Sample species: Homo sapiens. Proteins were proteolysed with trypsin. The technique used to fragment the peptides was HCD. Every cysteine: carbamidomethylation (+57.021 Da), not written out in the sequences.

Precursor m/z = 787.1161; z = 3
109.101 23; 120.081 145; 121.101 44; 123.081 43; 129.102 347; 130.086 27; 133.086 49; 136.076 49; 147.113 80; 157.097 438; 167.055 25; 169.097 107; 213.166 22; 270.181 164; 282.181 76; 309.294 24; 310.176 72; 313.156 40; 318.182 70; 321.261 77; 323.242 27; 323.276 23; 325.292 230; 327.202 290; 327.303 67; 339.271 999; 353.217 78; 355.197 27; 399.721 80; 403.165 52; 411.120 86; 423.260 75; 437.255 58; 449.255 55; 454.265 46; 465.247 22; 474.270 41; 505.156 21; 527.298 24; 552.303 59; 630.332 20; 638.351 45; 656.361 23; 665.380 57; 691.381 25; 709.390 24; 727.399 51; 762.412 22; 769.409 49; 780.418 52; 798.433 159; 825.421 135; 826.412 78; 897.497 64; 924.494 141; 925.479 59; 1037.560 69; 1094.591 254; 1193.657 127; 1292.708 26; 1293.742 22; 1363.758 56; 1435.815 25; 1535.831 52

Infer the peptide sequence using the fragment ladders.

A precursor at m/z 787.1161 with charge 3+ means a neutral mass of 2358.326 Da.

y series | from C-terminus | start H2O + H+ (19.018):
y1 147.113: +128.095 = K
y2 310.176: +163.063 = Y
y3 423.260: +113.084 = L/I
y4 552.303: +129.043 = E
y5 665.380: +113.077 = L/I
y6 825.421: +160.041 = C(+57.02)
y7 924.494: +99.073 = V
y8 1037.560: +113.066 = L/I
y9 1094.591: +57.031 = G
y10 1193.657: +99.066 = V
y11 1292.708: +99.051 = V
y12 1363.758: +71.050 = A
y14 1535.831: +172.073 = possibly A + T
From the final y ion to the full peptide (MH+): 823.50 = an unread stretch

The b ions, taken from the N-terminus, build up from a proton (1.007):
b? 157.097: +156.090 = possibly R, or G + V
b? 270.181: +113.084 = L/I

The complement of y 1535.831 lies 554.33 from b 270.181: an unread stretch

Combined: <156.090>L<554.33><172.073>AVVGLVCLELYK. These steps give only the mass of each gap. Mass does not tell L from I, so L stands for either.

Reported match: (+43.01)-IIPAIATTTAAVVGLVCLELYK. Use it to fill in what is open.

(+43.01)-I weighs 156.090, for the gap of 156.090.
PAIATT weighs 554.306, for the gap of 554.33.
TA weighs 172.085, for the gap of 172.073.
Whole peptide: calculated 2358.323 Da, measured 2358.326.

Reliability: very strong
Interpreted peaks:
147.113	y1
310.176	y2
423.260	y3
552.303	y4
665.380	y5
825.421	y6
924.494	y7
1037.560	y8
1094.591	y9
1193.657	y10
1292.708	y11
1363.758	y12
1535.831	y14
157.097	b1
270.181	b2
130.086	y1-NH3
638.351	y11-NH3++
709.390	y13-NH3++
129.102	a1
282.181	int. IPA
327.202	int. AVVG
353.217	int. PAIA
403.165	int. CLE
454.265	int. PAIAT
136.076	imm(Y)